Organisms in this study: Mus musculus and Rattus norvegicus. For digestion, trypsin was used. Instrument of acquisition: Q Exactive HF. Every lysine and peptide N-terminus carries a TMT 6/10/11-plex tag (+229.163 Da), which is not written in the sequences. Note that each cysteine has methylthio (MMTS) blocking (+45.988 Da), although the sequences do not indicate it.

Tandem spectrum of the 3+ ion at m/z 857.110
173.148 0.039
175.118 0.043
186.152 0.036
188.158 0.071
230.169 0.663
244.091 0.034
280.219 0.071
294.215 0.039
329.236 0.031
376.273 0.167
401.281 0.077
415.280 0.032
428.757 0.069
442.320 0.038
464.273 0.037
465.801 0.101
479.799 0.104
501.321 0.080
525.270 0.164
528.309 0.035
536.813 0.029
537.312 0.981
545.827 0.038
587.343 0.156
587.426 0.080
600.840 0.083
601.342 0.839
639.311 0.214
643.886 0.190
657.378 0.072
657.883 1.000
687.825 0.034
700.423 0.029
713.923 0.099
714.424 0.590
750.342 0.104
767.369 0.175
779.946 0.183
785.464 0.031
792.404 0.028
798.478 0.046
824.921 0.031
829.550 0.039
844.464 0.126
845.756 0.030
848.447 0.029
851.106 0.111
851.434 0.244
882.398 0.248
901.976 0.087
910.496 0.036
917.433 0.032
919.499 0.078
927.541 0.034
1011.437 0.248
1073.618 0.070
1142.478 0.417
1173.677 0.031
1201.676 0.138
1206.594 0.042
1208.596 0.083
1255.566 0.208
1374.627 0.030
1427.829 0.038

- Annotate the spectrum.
  y1 +K (376.273), y2 +C (525.270), y3 +N (639.311), y4 +Q (767.369), y5 +D (882.398), y6 +E (1011.437), y7 +M (1142.478), y8 +I (1255.566), b1 +K (587.426), b1^2 (294.215), b3 +LE (829.550), b3^2 (415.280), b4^2 +E (479.799), b5 +D (1073.618), b5^2 (537.312), b6 +Q (1201.676), b6^2 (601.342), b7^2 +I (657.883), b8^2 +I (714.424), b9^2 +M (779.946), b10^2 +E (844.464), b11^2 +D (901.976), y4-NH3 (750.342), b5-H2O^2 (528.309), a6 (1173.677), parent-H2O^3 (851.106), parent-NH3^3 (851.434), DQ internal (244.091), tag ion (230.169)

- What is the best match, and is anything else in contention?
  KLEEDQIIMEDQNCK
ID confidence: 99%